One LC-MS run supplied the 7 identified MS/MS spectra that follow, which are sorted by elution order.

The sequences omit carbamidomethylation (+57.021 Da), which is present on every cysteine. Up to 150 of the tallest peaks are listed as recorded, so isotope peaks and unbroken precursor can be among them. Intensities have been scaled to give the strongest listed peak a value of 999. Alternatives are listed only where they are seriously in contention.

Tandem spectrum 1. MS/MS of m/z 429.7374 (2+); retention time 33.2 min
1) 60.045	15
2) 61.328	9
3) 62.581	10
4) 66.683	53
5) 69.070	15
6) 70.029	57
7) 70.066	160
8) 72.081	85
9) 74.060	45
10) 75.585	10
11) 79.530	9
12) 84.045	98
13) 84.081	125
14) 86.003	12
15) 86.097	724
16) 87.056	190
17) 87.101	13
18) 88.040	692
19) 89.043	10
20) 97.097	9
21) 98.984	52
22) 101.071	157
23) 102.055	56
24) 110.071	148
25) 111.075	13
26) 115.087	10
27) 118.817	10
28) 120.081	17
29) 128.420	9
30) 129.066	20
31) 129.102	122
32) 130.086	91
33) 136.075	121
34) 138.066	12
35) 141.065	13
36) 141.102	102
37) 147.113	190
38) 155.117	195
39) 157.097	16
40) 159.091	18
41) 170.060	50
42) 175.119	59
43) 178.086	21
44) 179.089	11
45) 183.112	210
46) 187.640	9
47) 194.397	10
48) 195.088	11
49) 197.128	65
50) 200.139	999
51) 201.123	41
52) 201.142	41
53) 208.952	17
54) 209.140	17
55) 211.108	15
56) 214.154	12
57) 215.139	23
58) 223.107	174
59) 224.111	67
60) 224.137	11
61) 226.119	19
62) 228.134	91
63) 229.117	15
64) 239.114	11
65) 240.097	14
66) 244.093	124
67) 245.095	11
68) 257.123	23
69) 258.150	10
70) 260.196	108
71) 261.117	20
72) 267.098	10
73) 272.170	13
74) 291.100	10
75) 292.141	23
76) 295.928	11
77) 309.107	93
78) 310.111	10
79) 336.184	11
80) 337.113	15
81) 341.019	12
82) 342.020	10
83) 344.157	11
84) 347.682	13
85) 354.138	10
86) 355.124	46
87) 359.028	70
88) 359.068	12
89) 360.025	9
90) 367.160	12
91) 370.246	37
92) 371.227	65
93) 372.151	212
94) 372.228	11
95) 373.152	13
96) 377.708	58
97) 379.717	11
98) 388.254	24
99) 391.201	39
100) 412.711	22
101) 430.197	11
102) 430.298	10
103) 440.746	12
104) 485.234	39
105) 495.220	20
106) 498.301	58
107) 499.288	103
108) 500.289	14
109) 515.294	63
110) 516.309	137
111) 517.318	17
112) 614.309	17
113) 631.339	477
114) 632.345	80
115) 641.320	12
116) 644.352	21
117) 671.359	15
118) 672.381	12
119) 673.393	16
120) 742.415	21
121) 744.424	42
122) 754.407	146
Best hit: NIDQQIK
Reliability: 0.99
Chemical formula: C36H63N11O13
Protein's organism: Mus musculus
Assignments: 84.045 [imm Q-NH3] | 84.081 [imm K-NH3] | 86.097 [imm L/I] | 87.056 [a1] | 87.101 [imm L/I iso1] | 88.040 [imm D] | 89.043 [imm D iso1] | 101.071 [imm Q] | 129.102 [y1-H2O] | 130.086 [y1-NH3] | 147.113 [y1] | 200.139 [a2] | 201.123 [int. ID-CO] | 201.142 [a2 iso1] | 211.108 [b2-NH3] | 228.134 [b2] | 229.117 [int. ID] | 244.093 [int. DQ] | 245.095 [int. DQ iso1] | 257.123 [int. QQ] | 260.196 [y2] | 370.246 [y3-H2O] | 371.227 [y3-NH3] | 372.151 [int. DQQ] | 372.228 [y3-NH3 iso1] | 373.152 [int. DQQ iso1] | 388.254 [y3] | 485.234 [int. IDQQ] | 498.301 [y4-H2O] | 499.288 [y4-NH3] | 500.289 [y4-NH3 iso1] | 516.309 [y4] | 614.309 [y5-NH3] | 631.339 [y5] | 632.345 [y5 iso1] | 744.424 [y6]

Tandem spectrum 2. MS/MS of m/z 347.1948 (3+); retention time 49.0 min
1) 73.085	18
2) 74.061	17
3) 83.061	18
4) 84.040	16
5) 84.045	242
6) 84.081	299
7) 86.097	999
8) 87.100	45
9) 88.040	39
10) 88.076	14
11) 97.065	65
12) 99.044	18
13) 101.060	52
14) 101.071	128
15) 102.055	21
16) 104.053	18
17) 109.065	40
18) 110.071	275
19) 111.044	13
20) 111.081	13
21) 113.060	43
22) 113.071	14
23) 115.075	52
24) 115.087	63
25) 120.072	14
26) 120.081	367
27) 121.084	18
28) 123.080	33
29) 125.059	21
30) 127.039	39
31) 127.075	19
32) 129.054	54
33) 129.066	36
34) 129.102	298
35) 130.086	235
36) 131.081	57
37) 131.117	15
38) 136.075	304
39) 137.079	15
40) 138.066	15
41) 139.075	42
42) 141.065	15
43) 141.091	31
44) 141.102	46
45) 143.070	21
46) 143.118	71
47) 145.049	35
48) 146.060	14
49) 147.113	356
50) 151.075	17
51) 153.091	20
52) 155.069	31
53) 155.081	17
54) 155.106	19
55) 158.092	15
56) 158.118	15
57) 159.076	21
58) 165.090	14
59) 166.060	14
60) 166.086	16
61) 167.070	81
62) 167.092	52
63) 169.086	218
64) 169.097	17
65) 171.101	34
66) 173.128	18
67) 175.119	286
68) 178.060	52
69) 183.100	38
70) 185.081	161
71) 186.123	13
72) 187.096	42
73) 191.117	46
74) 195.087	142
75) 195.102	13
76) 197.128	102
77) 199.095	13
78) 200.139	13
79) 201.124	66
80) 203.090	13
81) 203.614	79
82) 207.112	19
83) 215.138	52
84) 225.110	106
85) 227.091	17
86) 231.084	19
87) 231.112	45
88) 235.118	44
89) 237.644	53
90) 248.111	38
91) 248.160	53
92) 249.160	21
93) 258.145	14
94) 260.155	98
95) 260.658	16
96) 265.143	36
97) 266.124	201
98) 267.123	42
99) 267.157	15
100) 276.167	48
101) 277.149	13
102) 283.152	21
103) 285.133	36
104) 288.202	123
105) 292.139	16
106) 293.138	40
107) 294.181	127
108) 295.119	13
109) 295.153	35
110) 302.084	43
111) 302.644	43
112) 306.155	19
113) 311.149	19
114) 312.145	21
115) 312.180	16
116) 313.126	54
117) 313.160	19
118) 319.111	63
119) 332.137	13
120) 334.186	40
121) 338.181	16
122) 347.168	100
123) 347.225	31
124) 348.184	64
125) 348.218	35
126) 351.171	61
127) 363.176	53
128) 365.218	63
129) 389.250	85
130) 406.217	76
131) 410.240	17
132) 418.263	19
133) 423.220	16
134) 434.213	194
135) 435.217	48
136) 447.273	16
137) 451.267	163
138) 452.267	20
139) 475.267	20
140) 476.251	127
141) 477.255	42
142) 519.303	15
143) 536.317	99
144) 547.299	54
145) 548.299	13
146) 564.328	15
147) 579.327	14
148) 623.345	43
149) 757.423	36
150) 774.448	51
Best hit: AGHPALQAFK
Reliability: 0.99
Chemical formula: C48H74N14O12
Protein's organism: Mus musculus
Assignments: 74.061 [y1²⁺] | 84.045 [imm Q-NH3] | 84.081 [imm K-NH3] | 86.097 [imm L/I] | 87.100 [imm L/I iso1] | 101.071 [a2] | 110.071 [imm H] | 120.081 [imm F] | 121.084 [imm F iso1] | 129.066 [b2] | 129.102 [y1-H2O] | 130.086 [y1-NH3] | 147.113 [y1] | 248.111 [b3-H2O] | 266.124 [b3] | 292.139 [int. GHP] | 294.181 [y2] | 306.155 [int. HPA] | 338.181 [b7²⁺] | 347.168 [int. QAF] | 363.176 [b4] | 365.218 [y3] | 406.217 [a5] | 410.240 [int. PALQ] | 434.213 [b5] | 435.217 [b5 iso1] | 475.267 [y4-H2O] | 476.251 [y4-NH3] | 477.255 [y4-NH3 iso1] | 519.303 [a6] | 547.299 [b6] | 548.299 [b6 iso1] | 757.423 [y7-NH3] | 774.448 [y7]

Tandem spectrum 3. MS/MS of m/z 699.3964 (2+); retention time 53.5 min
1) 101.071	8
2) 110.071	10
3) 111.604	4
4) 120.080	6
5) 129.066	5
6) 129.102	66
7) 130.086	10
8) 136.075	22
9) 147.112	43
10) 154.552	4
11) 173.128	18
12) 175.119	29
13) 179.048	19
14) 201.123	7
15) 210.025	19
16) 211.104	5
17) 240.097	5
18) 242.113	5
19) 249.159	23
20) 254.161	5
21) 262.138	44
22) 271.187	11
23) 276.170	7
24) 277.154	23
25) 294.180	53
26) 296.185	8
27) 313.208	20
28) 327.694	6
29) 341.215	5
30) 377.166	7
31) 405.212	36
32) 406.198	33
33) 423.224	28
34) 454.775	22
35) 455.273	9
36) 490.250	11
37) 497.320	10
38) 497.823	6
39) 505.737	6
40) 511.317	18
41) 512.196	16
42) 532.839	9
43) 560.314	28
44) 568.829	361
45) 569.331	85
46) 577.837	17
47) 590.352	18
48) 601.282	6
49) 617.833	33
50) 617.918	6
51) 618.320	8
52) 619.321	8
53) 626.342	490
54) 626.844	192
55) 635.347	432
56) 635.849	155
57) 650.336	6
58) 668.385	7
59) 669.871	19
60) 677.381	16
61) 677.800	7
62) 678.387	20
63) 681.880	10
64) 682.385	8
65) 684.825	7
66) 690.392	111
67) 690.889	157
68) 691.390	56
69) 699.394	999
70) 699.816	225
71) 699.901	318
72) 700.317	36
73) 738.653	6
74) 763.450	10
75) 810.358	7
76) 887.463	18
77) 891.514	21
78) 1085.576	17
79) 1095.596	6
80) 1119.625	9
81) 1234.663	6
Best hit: RRPTLGVQLDDK
Reliability: 0.99
Chemical formula: C59H104N20O19
Protein's organism: Mus musculus
Assignments: 101.071 [imm Q] | 129.102 [y1-H2O] | 130.086 [y1-NH3] | 147.112 [y1] | 254.161 [int. RP] | 262.138 [y2] | 296.185 [b2-NH3] | 313.208 [b2] | 341.215 [b6²⁺] | 377.166 [y3] | 454.775 [b8²⁺] | 455.273 [b8²⁺ iso1] | 490.250 [y4] | 511.317 [b4] | 560.314 [b10-NH3²⁺] | 568.829 [b10²⁺] | 569.331 [b10²⁺ iso1] | 601.282 [y5-NH3] | 617.833 [b11-NH3²⁺] | 618.320 [y5] | 626.342 [b11²⁺] | 626.844 [b11²⁺ iso1] | 690.392 [precursor-H2O²⁺] | 690.889 [precursor-NH3²⁺] | 691.390 [precursor-NH3²⁺ iso1] | 699.394 [precursor²⁺] | 699.901 [precursor²⁺ iso1] | 763.450 [b7-NH3] | 891.514 [b8-NH3] | 1085.576 [y10] | 1119.625 [b10-NH3] | 1234.663 [b11-NH3]

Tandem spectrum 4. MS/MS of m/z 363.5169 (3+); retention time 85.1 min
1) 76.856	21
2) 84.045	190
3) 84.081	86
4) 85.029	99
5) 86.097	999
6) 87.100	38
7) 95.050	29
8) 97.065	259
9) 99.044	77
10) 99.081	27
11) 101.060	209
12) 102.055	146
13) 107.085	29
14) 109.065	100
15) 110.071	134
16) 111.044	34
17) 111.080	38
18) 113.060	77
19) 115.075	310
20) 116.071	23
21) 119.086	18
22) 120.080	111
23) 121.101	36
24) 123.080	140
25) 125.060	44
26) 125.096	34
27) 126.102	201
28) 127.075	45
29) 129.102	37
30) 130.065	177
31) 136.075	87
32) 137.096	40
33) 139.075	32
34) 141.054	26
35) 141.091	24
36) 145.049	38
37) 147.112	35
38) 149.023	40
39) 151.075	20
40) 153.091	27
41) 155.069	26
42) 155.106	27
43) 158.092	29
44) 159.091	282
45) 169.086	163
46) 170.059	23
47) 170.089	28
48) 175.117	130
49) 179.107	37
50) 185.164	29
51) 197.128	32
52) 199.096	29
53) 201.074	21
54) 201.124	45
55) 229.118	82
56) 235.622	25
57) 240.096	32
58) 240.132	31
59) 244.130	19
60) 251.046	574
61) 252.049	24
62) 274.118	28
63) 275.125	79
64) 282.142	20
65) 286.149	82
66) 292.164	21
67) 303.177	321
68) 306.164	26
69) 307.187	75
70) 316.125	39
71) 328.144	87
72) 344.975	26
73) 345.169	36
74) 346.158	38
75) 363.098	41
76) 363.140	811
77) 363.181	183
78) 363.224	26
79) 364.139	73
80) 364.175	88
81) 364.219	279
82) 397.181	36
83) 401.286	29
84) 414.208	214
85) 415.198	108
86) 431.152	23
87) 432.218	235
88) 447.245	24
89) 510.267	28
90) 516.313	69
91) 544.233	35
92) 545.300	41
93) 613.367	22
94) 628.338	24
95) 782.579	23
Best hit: LDWELEQR
Reliability: 0.99
Chemical formula: C48H73N13O16
Protein's organism: Mus musculus
Assignments: 84.045 [imm E-H2O] | 86.097 [imm L/I] | 87.100 [imm L/I iso1] | 102.055 [imm E] | 158.092 [y1-NH3] | 159.091 [imm W] | 175.117 [y1] | 201.124 [a2] | 229.118 [b2] | 286.149 [y2-NH3] | 303.177 [y2] | 397.181 [b3-H2O] | 414.208 [y3-H2O] | 415.198 [b3] | 431.152 [int. DWE] | 432.218 [y3] | 544.233 [b4] | 545.300 [y4]

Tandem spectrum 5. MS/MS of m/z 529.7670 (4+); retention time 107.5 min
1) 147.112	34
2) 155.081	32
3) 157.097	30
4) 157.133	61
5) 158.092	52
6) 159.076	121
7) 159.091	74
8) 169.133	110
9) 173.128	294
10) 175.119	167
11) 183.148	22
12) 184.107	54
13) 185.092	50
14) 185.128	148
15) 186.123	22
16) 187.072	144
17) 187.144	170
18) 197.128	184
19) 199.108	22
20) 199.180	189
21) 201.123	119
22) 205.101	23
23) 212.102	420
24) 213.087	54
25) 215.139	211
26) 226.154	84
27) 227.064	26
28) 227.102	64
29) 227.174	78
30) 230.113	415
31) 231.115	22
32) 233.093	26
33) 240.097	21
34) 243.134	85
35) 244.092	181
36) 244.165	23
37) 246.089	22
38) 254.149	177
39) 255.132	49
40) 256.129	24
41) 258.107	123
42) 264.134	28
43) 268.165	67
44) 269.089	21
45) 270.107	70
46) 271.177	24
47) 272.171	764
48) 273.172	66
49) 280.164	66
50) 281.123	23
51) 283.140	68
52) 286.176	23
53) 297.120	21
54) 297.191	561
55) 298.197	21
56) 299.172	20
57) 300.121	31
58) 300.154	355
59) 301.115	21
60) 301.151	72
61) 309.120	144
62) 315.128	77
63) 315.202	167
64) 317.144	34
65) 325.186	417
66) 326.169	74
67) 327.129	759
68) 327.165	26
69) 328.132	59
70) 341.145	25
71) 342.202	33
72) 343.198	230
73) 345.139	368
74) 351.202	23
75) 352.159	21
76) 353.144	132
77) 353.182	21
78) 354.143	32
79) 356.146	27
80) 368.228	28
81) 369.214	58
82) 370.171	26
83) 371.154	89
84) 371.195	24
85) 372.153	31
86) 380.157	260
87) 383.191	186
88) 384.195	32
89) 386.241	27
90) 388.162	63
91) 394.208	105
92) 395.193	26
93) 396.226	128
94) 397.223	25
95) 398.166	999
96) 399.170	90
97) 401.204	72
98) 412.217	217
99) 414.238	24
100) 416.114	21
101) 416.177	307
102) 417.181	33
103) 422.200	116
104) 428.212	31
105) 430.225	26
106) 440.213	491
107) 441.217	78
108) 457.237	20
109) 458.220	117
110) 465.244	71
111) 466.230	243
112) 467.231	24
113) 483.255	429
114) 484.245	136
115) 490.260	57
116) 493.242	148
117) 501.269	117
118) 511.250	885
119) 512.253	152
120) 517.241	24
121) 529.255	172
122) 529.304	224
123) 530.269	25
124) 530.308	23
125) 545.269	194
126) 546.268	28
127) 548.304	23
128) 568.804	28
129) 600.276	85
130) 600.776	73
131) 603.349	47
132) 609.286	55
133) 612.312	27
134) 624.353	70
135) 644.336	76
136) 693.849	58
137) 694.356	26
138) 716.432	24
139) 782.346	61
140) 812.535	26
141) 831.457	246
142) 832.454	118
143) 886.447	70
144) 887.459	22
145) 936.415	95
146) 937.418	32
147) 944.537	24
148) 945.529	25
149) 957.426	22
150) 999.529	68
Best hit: IETDHWPGPPSLAAVGTDPR
Reliability: 0.90
Chemical formula: C94H142N26O30
Protein's organism: Mus musculus
Assignments: 158.092 [y1-NH3] | 159.091 [imm W] | 175.119 [y1] | 215.139 [a2] | 243.134 [b2] | 264.134 [y5-H2O²⁺] | 272.171 [y2] | 273.172 [y2 iso1] | 326.169 [b3-H2O] | 370.171 [y3-NH3] | 517.241 [b9²⁺] | 545.269 [y5] | 546.268 [y5 iso1] | 600.276 [b11-H2O²⁺] | 600.776 [b11-H2O²⁺ iso1] | 609.286 [b11²⁺] | 644.336 [y6] | 782.346 [b6] | 936.415 [b8] | 937.418 [b8 iso1]

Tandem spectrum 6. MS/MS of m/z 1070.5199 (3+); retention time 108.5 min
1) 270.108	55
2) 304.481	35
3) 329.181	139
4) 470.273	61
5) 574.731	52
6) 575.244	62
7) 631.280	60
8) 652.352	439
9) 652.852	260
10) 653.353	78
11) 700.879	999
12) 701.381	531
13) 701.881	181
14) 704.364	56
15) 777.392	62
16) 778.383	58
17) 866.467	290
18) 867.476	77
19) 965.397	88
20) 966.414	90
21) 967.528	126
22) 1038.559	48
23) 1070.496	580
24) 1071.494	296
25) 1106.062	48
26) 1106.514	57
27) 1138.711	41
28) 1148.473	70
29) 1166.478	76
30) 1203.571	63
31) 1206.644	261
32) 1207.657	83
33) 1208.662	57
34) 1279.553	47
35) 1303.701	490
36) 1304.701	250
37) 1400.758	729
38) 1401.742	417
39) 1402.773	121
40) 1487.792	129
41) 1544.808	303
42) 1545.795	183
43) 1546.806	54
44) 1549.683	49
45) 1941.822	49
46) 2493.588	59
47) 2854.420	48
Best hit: SPGAFDM(ox)SGVGGSLAESVGSPPPAATPTPTPPTR
Reliability: 0.90
Chemical formula: C138H217N37O49S
Protein's organism: Mus musculus
Assignments: 329.181 [int. GSLA] | 470.273 [y4] | 575.244 [b6] | 652.352 [y13²⁺] | 652.852 [y13²⁺ iso1] | 653.353 [y13²⁺ iso2] | 700.879 [y14²⁺] | 701.381 [y14²⁺ iso1] | 701.881 [y14²⁺ iso2] | 866.467 [y8] | 867.476 [y8 iso1] | 965.397 [b10] | 967.528 [y9] | 1038.559 [y10] | 1148.473 [b13-H2O] | 1166.478 [b13] | 1206.644 [y12] | 1207.657 [y12 iso1] | 1208.662 [y12 iso2] | 1279.553 [b14] | 1303.701 [y13] | 1304.701 [y13 iso1] | 1400.758 [y14] | 1487.792 [y15] | 1544.808 [y16]

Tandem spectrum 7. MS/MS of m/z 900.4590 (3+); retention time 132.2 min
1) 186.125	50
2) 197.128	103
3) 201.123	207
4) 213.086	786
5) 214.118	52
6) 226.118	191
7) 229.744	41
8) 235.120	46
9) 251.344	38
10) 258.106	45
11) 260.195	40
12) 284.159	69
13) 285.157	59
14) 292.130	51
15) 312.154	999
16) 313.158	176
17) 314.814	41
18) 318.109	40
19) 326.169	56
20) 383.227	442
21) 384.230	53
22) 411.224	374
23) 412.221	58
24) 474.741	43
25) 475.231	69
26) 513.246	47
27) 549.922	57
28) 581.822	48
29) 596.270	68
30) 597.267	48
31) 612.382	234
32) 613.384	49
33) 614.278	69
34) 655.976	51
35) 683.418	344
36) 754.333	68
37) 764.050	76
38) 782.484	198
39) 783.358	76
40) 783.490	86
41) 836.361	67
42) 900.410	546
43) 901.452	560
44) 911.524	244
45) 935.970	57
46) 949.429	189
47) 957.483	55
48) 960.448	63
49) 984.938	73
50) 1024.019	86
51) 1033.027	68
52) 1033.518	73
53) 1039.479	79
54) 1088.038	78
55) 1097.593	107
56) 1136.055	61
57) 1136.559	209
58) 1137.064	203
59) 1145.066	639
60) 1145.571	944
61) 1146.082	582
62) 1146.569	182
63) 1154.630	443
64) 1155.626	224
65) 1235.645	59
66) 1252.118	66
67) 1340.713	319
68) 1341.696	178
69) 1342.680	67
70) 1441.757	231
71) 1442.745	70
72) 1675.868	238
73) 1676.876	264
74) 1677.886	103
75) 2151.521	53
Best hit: VPDVPQGTETPHTWGWEVAGGPILR
Reliability: 0.99
Chemical formula: C123H183N33O36
Protein's organism: Mus musculus
Assignments: 197.128 [b2] | 213.086 [int. PD] | 226.118 [int. PQ] | 235.120 [int. PH] | 284.159 [a3] | 285.157 [int. VAGG] | 312.154 [b3] | 313.158 [b3 iso1] | 383.227 [a4] | 384.230 [a4 iso1] | 411.224 [b4] | 612.382 [y6] | 613.384 [y6 iso1] | 614.278 [int. PQGTET] | 683.418 [y7] | 782.484 [y8] | 783.490 [y8 iso1] | 911.524 [y9] | 1088.038 [y20-NH3²⁺] | 1136.055 [y21-H2O²⁺] | 1136.559 [y21-NH3²⁺] | 1137.064 [y21-NH3²⁺ iso1] | 1145.066 [y21²⁺] | 1145.571 [y21²⁺ iso1] | 1146.082 [y21²⁺ iso2] | 1154.630 [y11] | 1155.626 [y11 iso1] | 1252.118 [y23²⁺] | 1340.713 [y12] | 1441.757 [y13] | 1675.868 [y15] | 1676.876 [y15 iso1] | 1677.886 [y15 iso2]

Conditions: Sample species: Mus musculus. Sample details: strain: Pkd1 flox/flox; Pax8rtTA; TetOCre; material: primary kidney cell culture; extract: anti-Anks3 immunoprecipitate, 75 kDa gel band. Enzyme used for proteolysis: trypsin. MS used: Q Exactive Plus.